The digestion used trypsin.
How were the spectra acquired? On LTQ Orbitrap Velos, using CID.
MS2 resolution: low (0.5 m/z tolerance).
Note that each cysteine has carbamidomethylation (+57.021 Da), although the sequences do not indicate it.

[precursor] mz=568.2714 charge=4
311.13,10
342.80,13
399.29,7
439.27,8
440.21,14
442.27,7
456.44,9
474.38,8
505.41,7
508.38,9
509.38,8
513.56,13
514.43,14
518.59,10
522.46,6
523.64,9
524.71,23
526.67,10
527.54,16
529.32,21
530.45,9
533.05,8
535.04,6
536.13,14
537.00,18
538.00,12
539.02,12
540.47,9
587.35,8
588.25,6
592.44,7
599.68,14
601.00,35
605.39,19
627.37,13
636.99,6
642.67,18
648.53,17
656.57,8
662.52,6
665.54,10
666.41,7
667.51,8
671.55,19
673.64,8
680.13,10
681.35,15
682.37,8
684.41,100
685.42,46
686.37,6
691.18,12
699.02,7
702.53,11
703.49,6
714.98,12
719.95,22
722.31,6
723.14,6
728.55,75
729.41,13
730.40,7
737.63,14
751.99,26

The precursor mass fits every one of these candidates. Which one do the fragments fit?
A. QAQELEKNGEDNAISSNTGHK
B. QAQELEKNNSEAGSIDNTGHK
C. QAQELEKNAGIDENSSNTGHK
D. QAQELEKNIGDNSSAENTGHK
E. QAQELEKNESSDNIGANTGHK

Candidate E: QAQELEKNESSDNIGANTGHK.

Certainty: 99%
Fragment assignments: y8^2+ (399.29), y4 (442.27), y12^2+ (601.00), y6 (627.37), y13^2+ (665.54), b6-H2O (681.35), b6-H2O isotope (682.37), y7 (684.41), y7 isotope (685.42), y14^2+ (722.31), b13-H2O^2+ (728.55), b13^2+ (737.63)